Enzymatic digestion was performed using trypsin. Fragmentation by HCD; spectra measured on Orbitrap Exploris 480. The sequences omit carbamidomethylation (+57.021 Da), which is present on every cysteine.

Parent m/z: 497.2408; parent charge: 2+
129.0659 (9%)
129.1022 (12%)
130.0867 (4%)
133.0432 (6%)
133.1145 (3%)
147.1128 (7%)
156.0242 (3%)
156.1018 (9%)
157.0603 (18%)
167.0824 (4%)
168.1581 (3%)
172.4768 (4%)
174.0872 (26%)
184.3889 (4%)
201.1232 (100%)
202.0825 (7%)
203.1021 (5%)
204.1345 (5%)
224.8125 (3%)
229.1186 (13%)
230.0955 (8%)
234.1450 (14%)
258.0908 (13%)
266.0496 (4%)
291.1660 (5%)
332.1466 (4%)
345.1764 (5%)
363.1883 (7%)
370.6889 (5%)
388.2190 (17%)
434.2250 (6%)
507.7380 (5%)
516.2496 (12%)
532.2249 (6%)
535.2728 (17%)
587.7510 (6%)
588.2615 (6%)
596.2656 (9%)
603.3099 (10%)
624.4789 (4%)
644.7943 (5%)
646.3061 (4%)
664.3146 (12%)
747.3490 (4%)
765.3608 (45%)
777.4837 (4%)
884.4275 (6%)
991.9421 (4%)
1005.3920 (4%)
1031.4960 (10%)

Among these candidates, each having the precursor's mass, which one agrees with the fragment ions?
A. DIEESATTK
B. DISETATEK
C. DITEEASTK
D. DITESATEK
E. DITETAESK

E
b and y ions matched: 3 for A, 3 for B, 6 for C, 5 for D and 8 for E.

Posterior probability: 0.99
Assigned peaks: 129.10 y1-H2O+ | 130.09 y1-NH3+ | 147.11 y1+ | 201.12 a2+ | 229.12 b2+ | 234.15 y2+ | 332.15 int(TET) | 345.18 y3-H2O+ | 363.19 y3+ | 434.23 y4+ | 535.27 y5+ | 646.31 y6-H2O+ | 664.31 y6+ | 747.35 y7-H2O+ | 765.36 y7+